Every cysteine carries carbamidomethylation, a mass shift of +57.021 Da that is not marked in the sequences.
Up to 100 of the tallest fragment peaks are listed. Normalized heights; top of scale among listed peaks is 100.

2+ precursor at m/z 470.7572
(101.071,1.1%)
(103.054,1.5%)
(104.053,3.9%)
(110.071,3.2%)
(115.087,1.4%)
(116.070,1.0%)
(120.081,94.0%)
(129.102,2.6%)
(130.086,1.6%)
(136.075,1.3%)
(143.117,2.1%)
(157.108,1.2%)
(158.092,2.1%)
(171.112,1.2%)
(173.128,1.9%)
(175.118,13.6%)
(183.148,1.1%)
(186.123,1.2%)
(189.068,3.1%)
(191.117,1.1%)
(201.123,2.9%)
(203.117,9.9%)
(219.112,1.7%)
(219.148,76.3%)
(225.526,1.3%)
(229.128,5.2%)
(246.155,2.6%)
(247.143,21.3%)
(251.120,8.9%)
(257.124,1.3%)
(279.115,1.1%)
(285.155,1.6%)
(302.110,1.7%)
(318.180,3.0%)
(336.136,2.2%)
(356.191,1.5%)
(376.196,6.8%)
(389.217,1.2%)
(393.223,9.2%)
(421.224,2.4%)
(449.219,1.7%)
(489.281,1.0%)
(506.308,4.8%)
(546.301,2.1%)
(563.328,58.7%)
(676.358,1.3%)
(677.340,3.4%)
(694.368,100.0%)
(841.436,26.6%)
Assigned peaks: 104.053 -> M immonium, 120.081 -> F immonium, 143.117 -> int. GL-CO, 157.108 -> y1-H2O, 158.092 -> y1-NH3, 171.112 -> int. GL, 175.118 -> y1, 189.068 -> int. MG, 191.117 -> int. FA-CO, 219.112 -> int. FA, 219.148 -> a2, 229.128 -> y2-NH3, 246.155 -> y2, 247.143 -> b2, 251.120 -> int. FM-CO, 279.115 -> int. FM, 318.180 -> int. GLF, 336.136 -> int. FMG, 376.196 -> y3-NH3, 389.217 -> int. GLFA, 393.223 -> y3, 421.224 -> y7^2+, 449.219 -> int. FMGL, 489.281 -> y4-NH3, 506.308 -> y4, 546.301 -> y5-NH3, 563.328 -> y5, 677.340 -> b6-H2O, 694.368 -> y6, 841.436 -> y7
Peptide call: VFMGLFAR (0.99)
Modified residues: none | Theoretical neutral mass: 939.5000 Da | Bonds covered: 7 of 7 | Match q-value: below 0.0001 | Residues whose order the peaks leave open: none

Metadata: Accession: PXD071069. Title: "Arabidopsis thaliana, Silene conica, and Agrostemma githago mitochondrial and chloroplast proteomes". Conditions of this sample: organism: Arabidopsis thaliana; strain: Col-0; material: purified chloroplasts from rosette leaves; time: about 9 weeks after sowing; medium: potting mix, short day (10 h light); extract: PreOmics iST lysis, S-trap tryptic digest. Digestion protease: trypsin. Mass spectrometer: Q Exactive HF. Fragmentation method: HCD.